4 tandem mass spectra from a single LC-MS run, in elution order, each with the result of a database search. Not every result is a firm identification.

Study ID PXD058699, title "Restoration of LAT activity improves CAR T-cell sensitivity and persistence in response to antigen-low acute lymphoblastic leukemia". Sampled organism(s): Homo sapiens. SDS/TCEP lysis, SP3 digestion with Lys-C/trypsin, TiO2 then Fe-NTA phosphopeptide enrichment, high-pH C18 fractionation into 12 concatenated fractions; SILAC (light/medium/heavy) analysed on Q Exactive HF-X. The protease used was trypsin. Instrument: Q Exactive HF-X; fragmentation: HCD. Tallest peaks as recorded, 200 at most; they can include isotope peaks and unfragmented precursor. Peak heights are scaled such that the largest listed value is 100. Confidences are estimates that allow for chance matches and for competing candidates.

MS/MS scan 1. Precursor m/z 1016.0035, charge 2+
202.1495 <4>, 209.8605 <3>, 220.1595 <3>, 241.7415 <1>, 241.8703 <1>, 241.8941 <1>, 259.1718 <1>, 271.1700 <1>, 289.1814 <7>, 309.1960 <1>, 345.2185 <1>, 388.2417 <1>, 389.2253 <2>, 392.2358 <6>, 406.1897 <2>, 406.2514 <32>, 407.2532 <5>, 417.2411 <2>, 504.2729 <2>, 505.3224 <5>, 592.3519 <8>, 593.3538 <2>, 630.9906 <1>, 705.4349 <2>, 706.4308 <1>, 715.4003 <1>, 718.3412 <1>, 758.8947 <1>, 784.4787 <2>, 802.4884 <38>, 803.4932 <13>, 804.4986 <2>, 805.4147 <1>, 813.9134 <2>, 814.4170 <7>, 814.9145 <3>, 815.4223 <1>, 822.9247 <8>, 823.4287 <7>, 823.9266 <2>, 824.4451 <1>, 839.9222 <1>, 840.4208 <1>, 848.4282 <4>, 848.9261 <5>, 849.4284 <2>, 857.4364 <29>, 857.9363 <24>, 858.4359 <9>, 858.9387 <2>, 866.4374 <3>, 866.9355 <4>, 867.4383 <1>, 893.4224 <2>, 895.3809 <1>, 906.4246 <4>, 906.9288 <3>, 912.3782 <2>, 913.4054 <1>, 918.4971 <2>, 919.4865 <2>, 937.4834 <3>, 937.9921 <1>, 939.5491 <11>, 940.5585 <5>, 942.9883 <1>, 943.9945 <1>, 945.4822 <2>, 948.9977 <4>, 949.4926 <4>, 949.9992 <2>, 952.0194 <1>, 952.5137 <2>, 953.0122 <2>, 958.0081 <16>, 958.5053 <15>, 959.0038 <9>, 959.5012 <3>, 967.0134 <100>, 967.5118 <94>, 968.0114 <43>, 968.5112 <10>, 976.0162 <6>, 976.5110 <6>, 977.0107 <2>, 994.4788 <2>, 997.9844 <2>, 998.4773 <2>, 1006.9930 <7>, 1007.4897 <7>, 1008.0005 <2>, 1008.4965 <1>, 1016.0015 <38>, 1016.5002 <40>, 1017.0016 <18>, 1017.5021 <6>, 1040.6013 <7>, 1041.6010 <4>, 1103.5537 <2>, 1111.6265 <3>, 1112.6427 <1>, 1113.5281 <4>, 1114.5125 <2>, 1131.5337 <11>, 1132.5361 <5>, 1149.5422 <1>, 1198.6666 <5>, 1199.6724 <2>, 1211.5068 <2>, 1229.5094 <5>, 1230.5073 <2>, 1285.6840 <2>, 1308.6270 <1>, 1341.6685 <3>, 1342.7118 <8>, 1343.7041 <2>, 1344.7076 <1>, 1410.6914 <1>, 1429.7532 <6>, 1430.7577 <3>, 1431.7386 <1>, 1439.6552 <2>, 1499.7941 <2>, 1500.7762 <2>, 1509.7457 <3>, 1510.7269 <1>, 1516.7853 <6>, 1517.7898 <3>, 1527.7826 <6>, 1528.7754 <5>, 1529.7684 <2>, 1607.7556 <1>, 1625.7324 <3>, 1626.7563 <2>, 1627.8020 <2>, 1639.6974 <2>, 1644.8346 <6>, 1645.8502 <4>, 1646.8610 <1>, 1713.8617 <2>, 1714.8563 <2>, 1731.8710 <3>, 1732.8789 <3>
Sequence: SK[Label:2H(4)]S[Phospho]QSSGSSATHPISVPGAR[Label:13C(6)]
Certainty: strong, 90%
Alternatives: S[Phospho]K[Label:2H(4)]SQSSGSSATHPISVPGAR[Label:13C(6)], very weak, 10%
The doubt is over which residue is modified.
Precursor mass error: +4.8 ppm
Protein: Insulin receptor substrate 2 (IRS2, Q9Y4H2)
Taxon: Homo sapiens
Order not fixed by the main ion series: S1-K2, G7-S8, G18-R20
Peak assignments (best match):
* 967.01 = parent-H3PO4 2+
* 967.51 = parent-H3PO4 2+ 13C
* 968.01 = parent-H3PO4 2+ 13C2
* 1016.50 = parent 2+ 13C
* 1016.00 = parent 2+
* 802.49 = y8
* 406.25 = y4
* 857.44 = y18-H3PO4 2+
* 857.94 = y18-H3PO4 2+ 13C
* 1017.00 = parent 2+ 13C2
* 803.49 = y8 13C
* 1131.53 = b12-H3PO4
* 939.55 = y9
* 968.51 = parent-H3PO4 2+ 13C3
* 858.44 = y18-H3PO4 2+ 13C2
* 1342.71 = y14
* 592.35 = y6
* 822.92 = y17 2+
* 1040.60 = y10
* 823.43 = y17 2+ 13C
* 814.42 = y17-NH3 2+
* 1006.99 = parent-H2O 2+
* 289.18 = b3-H3PO4
* 1007.49 = parent-H2O 2+ 13C
* 1516.79 = y16
* 1017.50 = parent 2+ 13C3
* 1527.78 = b16-H3PO4
* 1429.75 = y15
* 1644.83 = y17
* 1132.54 = b12-H3PO4 13C
* 1198.67 = y12
* 1229.51 = b12
* 940.56 = y9 13C
* 407.25 = y4 13C
* 1528.78 = b16-H3PO4 13C
* 505.32 = y5
* 202.15 = b2-H2O
* 1645.85 = y17 13C
* 1041.60 = y10 13C
* 906.42 = y18 2+
* 220.16 = b2
* 1341.67 = b14-H3PO4
* 1517.79 = y16 13C
* 1430.76 = y15 13C
* 1111.63 = y11
* 906.93 = y18 2+ 13C
* 814.91 = y17-NH3 2+ 13C
* 1343.70 = y14 13C
* 1714.86 = y18-H3PO4 13C
* 994.48 = b11-H3PO4
* 1627.80 = y17-NH3
* 823.93 = y17 2+ 13C2
* 1230.51 = b12 13C
* 813.91 = y17-H2O 2+
* 893.42 = b10-H3PO4
* 804.50 = y8 13C2
* 1529.77 = b16-H3PO4 13C2
* 1713.86 = y18-H3PO4
* 593.35 = y6 13C
* 504.27 = b5-H3PO4
* 417.24 = b4-H3PO4
* 858.94 = y18-H3PO4 2+ 13C3
* 1199.67 = y12 13C
* 1211.51 = b12-H2O
* 705.43 = y7
* 389.23 = y4-NH3
* 1439.66 = b14
* 784.48 = y8-H2O
* 758.89 = y16 2+
* 309.20 = y3
* 1646.86 = y17 13C2
* 1344.71 = y14 13C2
* 815.42 = y17-NH3 2+ 13C2
* 388.24 = y4-H2O

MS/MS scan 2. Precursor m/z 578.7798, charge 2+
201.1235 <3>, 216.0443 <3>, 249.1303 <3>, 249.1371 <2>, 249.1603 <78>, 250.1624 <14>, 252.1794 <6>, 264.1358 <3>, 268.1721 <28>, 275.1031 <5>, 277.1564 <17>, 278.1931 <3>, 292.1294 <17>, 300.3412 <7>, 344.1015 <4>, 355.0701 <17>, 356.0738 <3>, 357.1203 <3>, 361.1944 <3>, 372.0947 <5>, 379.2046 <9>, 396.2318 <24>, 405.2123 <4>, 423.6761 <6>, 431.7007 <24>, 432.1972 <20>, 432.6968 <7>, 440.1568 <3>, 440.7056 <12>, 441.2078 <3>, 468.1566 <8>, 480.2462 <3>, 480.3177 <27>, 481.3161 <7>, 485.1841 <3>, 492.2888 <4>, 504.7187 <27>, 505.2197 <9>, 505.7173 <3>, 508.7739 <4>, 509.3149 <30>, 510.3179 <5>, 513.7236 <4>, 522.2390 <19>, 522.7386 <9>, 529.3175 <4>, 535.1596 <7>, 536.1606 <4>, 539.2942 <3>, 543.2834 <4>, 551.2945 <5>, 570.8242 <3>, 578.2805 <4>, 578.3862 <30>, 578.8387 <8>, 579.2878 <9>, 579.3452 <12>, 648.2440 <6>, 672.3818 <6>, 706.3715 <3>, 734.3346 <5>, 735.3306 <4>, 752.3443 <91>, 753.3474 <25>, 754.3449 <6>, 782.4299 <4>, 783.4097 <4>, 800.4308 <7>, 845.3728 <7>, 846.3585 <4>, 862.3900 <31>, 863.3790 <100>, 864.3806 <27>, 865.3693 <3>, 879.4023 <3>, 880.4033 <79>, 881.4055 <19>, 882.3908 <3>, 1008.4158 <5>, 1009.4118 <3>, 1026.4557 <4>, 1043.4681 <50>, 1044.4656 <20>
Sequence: IYQY[Phospho]IQSR[Label:13C(6)]
Certainty: very strong, 99%
Alternatives: none
Precursor mass error: +2.5 ppm
Order not fixed by the main ion series: S7-R8
Peak assignments:
* 863.38 = y6-NH3
* 752.34 = y5
* 880.40 = y6
* 249.16 = a2
* 1043.47 = y7
* 862.39 = y6-H2O
* 509.31 = y4
* 268.17 = y2
* 864.38 = y6-NH3 13C
* 753.35 = y5 13C
* 396.23 = y3
* 431.70 = y6-H2O 2+
* 1044.47 = y7 13C
* 522.24 = y7 2+
* 881.41 = y6 13C
* 292.13 = YQ internal
* 277.16 = b2
* 250.16 = y2-H2O
* 440.71 = y6 2+
* 379.20 = y3-NH3
* 522.74 = y7 2+ 13C
* 535.16 = YQY[Phospho] internal
* 648.24 = b4
* 754.34 = y5 13C2
* 510.32 = y4 13C
* 372.09 = QY[Phospho] internal
* 734.33 = y5-H2O
* 536.16 = YQY[Phospho] internal 13C
* 513.72 = y7-NH3 2+
* 344.10 = QY[Phospho]-CO internal
* 405.21 = b3
* 492.29 = y4-NH3
* 264.14 = YQ-CO internal
* 485.18 = QY[Phospho]I internal
* 357.12 = Y[Phospho]I internal
* 441.21 = y6 2+ 13C
* 216.04 = immonium Y(ph)

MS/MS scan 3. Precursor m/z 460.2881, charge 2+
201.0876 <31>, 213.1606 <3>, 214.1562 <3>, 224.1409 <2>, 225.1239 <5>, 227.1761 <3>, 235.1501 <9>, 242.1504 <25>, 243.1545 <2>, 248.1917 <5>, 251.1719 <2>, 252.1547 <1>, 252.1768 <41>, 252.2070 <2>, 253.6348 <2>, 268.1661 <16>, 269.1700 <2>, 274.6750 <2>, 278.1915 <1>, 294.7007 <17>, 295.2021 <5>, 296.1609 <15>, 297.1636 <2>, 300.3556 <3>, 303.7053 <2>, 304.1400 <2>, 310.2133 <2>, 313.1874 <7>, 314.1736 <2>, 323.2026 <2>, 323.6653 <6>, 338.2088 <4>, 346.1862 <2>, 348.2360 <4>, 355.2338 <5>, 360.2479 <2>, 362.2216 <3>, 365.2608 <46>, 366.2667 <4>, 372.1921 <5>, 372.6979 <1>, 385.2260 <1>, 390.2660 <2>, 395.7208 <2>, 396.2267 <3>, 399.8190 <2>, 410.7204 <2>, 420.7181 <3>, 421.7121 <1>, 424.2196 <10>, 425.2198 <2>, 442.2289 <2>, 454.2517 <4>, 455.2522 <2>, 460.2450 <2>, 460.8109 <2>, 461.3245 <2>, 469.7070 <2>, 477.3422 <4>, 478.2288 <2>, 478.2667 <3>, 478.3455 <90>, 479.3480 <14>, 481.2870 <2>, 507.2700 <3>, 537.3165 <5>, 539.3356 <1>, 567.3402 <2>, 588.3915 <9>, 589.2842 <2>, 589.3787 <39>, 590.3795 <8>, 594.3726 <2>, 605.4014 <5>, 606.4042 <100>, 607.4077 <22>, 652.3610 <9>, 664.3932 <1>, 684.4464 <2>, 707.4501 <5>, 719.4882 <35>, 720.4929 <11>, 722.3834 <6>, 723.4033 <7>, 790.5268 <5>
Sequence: EAIQLIAR[Label:13C(6)]
Certainty: very strong, 99%
Alternatives: none
Precursor mass error: +2.4 ppm
Protein: Phosphoglucomutase-1 (PGM1, P36871)
Taxon: Homo sapiens
Order not fixed by the main ion series: A7-R8
Peak assignments:
* 606.40 = y5
* 478.35 = y4
* 365.26 = y3
* 252.18 = y2
* 589.38 = y5-NH3
* 719.49 = y6
* 201.09 = b2
* 242.15 = IQ internal
* 607.41 = y5 13C
* 296.16 = b3-H2O
* 479.35 = y4 13C
* 720.49 = y6 13C
* 424.22 = b4-H2O
* 235.15 = y2-NH3
* 590.38 = y5-NH3 13C
* 313.19 = AIQ internal
* 355.23 = IQL internal
* 790.53 = y7
* 366.27 = y3 13C
* 348.24 = y3-NH3
* 214.16 = IQ-CO internal
* 227.18 = LI internal
* 297.16 = b3-H2O 13C
* 425.22 = b4-H2O 13C
* 314.17 = b3
* 442.23 = b4
* 303.71 = y5 2+
* 360.25 = y6 2+
* 243.15 = IQ internal 13C

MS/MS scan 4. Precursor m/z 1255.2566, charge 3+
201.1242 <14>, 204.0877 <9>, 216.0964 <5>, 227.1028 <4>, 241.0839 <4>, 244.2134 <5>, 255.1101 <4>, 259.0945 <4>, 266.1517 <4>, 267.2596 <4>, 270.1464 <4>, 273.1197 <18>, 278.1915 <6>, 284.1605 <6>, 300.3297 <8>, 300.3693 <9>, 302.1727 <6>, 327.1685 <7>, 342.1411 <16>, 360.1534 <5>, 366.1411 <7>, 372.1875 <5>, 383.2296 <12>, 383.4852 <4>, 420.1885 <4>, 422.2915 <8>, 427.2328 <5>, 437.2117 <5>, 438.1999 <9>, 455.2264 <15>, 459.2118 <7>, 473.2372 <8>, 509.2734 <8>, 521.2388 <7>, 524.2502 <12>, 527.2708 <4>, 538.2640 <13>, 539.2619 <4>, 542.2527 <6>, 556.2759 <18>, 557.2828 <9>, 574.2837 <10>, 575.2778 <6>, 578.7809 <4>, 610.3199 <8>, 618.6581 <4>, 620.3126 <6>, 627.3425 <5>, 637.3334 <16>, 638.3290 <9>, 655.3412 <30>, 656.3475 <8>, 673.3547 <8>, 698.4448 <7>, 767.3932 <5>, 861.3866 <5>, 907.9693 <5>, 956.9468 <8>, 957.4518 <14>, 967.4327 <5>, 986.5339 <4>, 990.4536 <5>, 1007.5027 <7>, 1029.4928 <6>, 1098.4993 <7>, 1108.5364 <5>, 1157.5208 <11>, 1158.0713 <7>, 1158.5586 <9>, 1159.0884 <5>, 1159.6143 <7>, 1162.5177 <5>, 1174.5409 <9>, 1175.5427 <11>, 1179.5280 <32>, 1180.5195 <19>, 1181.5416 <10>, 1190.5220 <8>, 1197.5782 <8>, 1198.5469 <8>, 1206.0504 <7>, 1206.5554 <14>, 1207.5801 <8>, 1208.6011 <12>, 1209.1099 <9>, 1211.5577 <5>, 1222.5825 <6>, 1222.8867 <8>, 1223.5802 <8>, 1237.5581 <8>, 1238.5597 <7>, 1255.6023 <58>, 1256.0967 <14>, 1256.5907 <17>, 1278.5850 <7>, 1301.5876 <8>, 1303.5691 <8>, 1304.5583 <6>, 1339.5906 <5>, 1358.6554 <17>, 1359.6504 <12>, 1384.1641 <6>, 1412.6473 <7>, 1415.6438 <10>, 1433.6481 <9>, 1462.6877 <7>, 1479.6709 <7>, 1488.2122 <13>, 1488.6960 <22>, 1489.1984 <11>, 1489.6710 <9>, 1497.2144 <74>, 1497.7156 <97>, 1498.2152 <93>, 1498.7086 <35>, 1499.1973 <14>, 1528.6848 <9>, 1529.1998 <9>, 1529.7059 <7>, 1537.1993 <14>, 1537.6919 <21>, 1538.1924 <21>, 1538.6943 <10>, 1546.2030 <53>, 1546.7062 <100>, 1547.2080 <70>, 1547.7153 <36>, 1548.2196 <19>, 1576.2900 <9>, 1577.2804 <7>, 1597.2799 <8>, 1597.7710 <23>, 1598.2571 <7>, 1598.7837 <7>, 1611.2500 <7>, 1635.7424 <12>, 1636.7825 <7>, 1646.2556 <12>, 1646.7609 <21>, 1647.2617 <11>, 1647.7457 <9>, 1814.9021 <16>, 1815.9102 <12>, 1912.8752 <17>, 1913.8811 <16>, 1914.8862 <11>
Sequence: SGQSLTVPESTYTSIQGDPQR[Label:13C(6)]S[Phospho]PSSC[Carbamidomethyl]NDLYATVK[Label:2H(4)]
Certainty: moderate, 80%
Alternatives: another sequence or form, very weak, 20%
Peak assignments:
* 1546.71 = y27 2+ 13C
* 1497.72 = y27-H3PO4 2+ 13C
* 1498.22 = y27-H3PO4 2+ 13C2
* 1497.21 = y27-H3PO4 2+
* 1547.21 = y27 2+ 13C2
* 1546.20 = y27 2+
* 1547.72 = y27 2+ 13C3
* 1498.71 = y27-H3PO4 2+ 13C3
* 655.34 = b7-H2O
* 1597.77 = y29-H3PO4 2+ 13C
* 1646.76 = y29 2+ 13C
* 1537.69 = y27-H2O 2+ 13C
* 1538.19 = y27-H2O 2+ 13C2
* 273.12 = b3
* 556.28 = b6-H2O
* 1358.66 = y12
* 1912.88 = y16
* 342.14 = b4-H2O
* 1814.90 = y16-H3PO4
* 1913.88 = y16 13C
* 455.23 = b5-H2O
* 1537.20 = y27-H2O 2+
* 957.45 = y16 2+ 13C
* 201.12 = SL internal
* 1359.65 = y12 13C
* 1646.26 = y29 2+
* 1208.60 = y22-H3PO4 2+
* 1815.91 = y16-H3PO4 13C
* 1914.89 = y16 13C2
* 1647.26 = y29 2+ 13C2
* 1538.69 = y27-H2O 2+ 13C3
* 574.28 = b6
* 1209.11 = y22-H3PO4 2+ 13C
* 557.28 = b6-H2O 13C
* 422.29 = y4
* 956.95 = y16 2+
* 473.24 = b5
* 673.35 = b7
* 656.35 = b7-H2O 13C
* 1597.28 = y29-H3PO4 2+
* 1198.55 = y21-NH3 2+
* 1158.07 = y21-H3PO4 2+
* 1098.50 = y19-NH3 2+
* 698.44 = y6
* 284.16 = SLT-H2O internal
* 1384.16 = y25-H3PO4 2+
* 302.17 = SLT internal
* 1222.58 = parent-H3PO4 3+
* 360.15 = b4
* 907.97 = y16-H3PO4 2+
* 216.10 = QS internal
* 578.78 = y10-H2O 2+
* 227.10 = PE internal
* 255.11 = b3-H2O